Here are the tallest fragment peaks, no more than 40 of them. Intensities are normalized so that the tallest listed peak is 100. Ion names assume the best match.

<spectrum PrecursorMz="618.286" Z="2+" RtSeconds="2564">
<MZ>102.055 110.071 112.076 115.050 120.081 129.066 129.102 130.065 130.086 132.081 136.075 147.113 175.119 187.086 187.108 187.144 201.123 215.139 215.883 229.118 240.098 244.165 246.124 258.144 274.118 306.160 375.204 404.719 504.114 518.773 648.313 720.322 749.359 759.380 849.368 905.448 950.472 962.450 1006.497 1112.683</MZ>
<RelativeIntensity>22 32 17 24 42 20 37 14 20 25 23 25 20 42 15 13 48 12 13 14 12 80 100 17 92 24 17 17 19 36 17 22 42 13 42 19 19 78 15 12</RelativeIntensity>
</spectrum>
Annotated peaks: 147.113: y1 | 244.165: y2 | 375.204: y3 | 720.322: y6 | 849.368: y7 | 962.450: y8 | 274.118: b2 | 129.102: y1-H2O | 130.086: y1-NH3 | 246.124: a2 | 102.055: imm(E)
Best match: SWLEETDMPK [confident]
Modified residues: none
Calculated monoisotopic mass: 1234.5540 Da
Cleavages seen: 6 of 9
Source protein: Haloalkane dehalogenase 3 (dhaA, P9WMR9)
Protein positions: 230-239
Organism: Mycobacterium tuberculosis
Observed mass: 1234.557 Da
Order taken from the database: S1-W2, E5-D7

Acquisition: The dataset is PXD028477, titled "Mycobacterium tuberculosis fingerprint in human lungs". Organisms in this study: Homo sapiens and Mycobacterium tuberculosis H37Rv. The sample: material: exhaled breath condensate; extract: total protein, trypsin digest. Enzyme: trypsin. What were the spectra measured on? Q Exactive HF-X.